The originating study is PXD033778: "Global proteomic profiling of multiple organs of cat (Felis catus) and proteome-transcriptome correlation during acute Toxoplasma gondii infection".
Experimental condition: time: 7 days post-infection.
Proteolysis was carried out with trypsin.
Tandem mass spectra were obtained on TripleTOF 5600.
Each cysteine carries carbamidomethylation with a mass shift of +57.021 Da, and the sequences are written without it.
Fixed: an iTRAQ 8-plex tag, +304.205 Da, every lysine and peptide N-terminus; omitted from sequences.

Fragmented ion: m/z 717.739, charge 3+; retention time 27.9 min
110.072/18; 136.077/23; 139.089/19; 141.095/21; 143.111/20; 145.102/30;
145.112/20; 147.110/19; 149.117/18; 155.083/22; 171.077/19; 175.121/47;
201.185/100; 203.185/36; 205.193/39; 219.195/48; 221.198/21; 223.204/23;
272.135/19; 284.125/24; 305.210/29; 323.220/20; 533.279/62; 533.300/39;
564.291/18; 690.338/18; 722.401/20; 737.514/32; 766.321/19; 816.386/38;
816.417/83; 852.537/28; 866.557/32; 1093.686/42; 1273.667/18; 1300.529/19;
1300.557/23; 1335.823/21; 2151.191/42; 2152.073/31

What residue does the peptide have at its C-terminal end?
Arginine, symbol R.

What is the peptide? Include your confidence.
#1 KELNIEPADLMNR | almost certain

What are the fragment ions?
175.121 = y(1), 533.279 = y(4), 816.417 = y(7), 737.514 = b(1), 866.557 = b(2), 1093.686 = b(4), 1335.823 = b(6), 272.135 = y(2)-NH3, 284.125 = internal PAD